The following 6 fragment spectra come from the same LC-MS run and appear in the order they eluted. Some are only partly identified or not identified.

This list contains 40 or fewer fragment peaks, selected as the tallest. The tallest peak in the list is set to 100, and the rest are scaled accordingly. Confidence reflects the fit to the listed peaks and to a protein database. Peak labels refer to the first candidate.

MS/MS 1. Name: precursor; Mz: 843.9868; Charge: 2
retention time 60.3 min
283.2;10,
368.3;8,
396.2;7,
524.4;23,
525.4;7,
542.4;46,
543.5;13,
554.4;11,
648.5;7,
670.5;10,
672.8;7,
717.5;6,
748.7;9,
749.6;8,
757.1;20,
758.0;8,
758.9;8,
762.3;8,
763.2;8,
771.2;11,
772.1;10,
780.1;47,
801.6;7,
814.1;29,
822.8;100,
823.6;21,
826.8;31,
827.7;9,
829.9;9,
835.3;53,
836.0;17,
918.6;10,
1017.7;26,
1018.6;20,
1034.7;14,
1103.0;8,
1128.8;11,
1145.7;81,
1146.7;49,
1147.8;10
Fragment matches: 542.4 [y_5], 670.5 [y_6], 554.4 [b_4], 717.5 [b_5], 918.6 [b_8], 1017.7 [b_9], 1145.7 [b_10], 771.2 [b_14 2+], 524.4 [y_5-H2O], 757.1 [y_14-H2O 2+], 1128.8 [b_10-NH3], 648.5 [b_12-H2O 2+], 835.3 [p-H2O 2+], 543.5 [y_5 13C], 1018.6 [b_9 13C], 1146.7 [b_10 13C]
Candidates, best first:
1) (carb)-LRIQYGGSVKPANIK | very low

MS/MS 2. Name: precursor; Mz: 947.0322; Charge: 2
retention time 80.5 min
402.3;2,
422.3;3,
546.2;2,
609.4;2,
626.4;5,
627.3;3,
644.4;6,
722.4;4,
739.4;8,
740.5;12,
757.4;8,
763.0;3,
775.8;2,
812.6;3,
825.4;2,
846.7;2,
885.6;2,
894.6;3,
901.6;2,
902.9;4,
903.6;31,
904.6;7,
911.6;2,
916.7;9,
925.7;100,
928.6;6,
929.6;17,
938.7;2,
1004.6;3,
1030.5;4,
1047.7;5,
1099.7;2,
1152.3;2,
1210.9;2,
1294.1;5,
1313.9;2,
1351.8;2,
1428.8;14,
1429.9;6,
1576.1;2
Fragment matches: 1047.7 [y_8], 1210.9 [y_9], 846.7 [b_9], 1099.7 [b_11], 1313.9 [b_13], 1428.8 [b_14], 1576.1 [b_15], 1030.5 [y_8-NH3], 1351.8 [y_11-NH3], 925.7 [b_10-H2O], 1429.9 [b_14 13C]
Candidates, best first:
1) LIVAGASAYPRTIDFK(carb)K | very low
2) LIVAGASAYPRTIDFKK(carb) | very low
Localization is not certain.

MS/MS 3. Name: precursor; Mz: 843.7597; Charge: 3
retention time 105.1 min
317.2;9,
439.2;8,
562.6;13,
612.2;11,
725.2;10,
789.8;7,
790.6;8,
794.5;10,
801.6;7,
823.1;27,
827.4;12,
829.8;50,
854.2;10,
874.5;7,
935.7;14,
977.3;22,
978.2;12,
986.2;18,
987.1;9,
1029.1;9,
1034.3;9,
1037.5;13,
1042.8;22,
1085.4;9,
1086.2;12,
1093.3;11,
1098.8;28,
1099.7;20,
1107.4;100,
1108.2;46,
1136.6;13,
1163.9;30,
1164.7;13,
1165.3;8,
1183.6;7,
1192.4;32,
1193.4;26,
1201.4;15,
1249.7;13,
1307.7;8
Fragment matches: 317.2 [y_3], 1307.7 [y_11], 562.6 [b_8 2+], 612.2 [b_9 2+], 725.2 [b_11 2+], 789.8 [b_12 2+], 854.2 [b_13 2+], 935.7 [b_14 2+], 986.2 [b_15 2+], 1042.8 [b_16 2+], 1107.4 [b_17 2+], 1163.9 [b_18 2+], 1192.4 [b_19 2+]
Candidates, best first:
1) (carb)-LYRSFRQEVPEEEYTIELGK | moderate

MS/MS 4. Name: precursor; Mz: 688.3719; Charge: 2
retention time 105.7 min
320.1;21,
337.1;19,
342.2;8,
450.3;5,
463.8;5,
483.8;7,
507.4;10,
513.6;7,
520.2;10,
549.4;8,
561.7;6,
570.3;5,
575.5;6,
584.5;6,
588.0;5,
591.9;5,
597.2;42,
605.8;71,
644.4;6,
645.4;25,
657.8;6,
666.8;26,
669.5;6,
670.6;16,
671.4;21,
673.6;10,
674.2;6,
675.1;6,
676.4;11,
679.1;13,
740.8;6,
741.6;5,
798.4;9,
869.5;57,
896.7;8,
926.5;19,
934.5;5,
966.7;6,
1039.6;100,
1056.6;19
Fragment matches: 337.1 [y_2], 450.3 [y_3], 507.4 [y_4], 934.5 [y_8], 669.5 [b_7], 798.4 [b_8], 869.5 [b_9], 926.5 [b_10], 1039.6 [b_11], 520.2 [b_11 2+], 605.8 [b_12 2+], 320.1 [y_2-NH3]
Candidates, best first:
1) ALADAAREAGLK(carb)F | high
Mods: carbamylation on K12; Monoisotopic mass: 1374.7256 Da; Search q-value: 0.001

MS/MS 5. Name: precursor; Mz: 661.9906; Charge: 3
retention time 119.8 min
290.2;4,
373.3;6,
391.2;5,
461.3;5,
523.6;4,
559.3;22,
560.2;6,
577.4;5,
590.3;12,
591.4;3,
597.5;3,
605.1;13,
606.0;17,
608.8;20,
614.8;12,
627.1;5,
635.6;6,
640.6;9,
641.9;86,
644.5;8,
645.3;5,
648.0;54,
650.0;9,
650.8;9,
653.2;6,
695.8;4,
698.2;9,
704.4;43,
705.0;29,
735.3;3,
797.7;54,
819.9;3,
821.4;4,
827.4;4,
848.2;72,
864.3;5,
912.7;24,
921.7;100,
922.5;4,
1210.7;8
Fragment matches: 461.3 [y_4], 590.3 [y_5], 523.6 [y_9 2+], 605.1 [y_10 2+], 704.4 [y_12 2+], 797.7 [y_13 2+], 848.2 [y_14 2+], 921.7 [y_15 2+], 614.8 [y_15 3+], 290.2 [b_2], 391.2 [b_3], 577.4 [b_4], 1210.7 [b_9], 606.0 [b_9 2+], 698.2 [b_11 2+], 912.7 [y_15-H2O 2+], 608.8 [y_15-H2O 3+], 373.3 [b_3-H2O], 559.3 [b_4-H2O], 560.2 [b_4-H2O 13C], 591.4 [y_5 13C]
Candidates, best first:
1) (carb)-VFTWAQYDRIAEEQGK | high
Mods: carbamylation on the N-terminus; Monoisotopic mass: 1982.9486 Da; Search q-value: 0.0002

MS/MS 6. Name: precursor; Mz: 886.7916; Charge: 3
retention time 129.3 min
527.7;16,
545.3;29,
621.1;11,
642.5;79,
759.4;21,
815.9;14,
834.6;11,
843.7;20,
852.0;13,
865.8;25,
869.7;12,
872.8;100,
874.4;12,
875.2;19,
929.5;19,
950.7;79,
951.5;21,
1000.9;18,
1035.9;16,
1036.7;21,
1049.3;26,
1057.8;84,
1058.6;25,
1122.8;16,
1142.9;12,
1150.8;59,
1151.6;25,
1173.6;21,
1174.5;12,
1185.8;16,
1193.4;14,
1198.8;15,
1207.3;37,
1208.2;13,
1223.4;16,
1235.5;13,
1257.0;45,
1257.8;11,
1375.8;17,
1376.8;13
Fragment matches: 545.3 [y_5], 759.4 [y_7], 874.4 [y_8], 1375.8 [y_12], 1173.6 [y_21 2+], 642.5 [b_11 2+], 843.7 [b_14 2+], 950.7 [b_16 2+], 1057.8 [b_18 2+], 1150.8 [b_20 2+], 1207.3 [b_21 2+], 1257.0 [b_22 2+], 929.5 [y_17-H2O 2+], 1036.7 [b_8-H2O], 1376.8 [y_12 13C]
Candidates, best first:
1) (carb)-LRPFLLRDGGDC(cam)ELVDVDEGIVK | very low

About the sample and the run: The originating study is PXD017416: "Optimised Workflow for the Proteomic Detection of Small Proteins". The sample was prepared from Bacillus subtilis subsp. subtilis str. 168. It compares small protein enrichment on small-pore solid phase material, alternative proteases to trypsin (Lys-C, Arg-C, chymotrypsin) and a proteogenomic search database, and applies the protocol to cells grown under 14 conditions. Experimental condition: strain: 168 trp+; material: cells; extract: Lys-C digest; method: LTQ Orbitrap Elite, CID. The proteins underwent trypsin digestion. Spectra were acquired by CID fragmentation. Fragment tolerance: 0.5 m/z.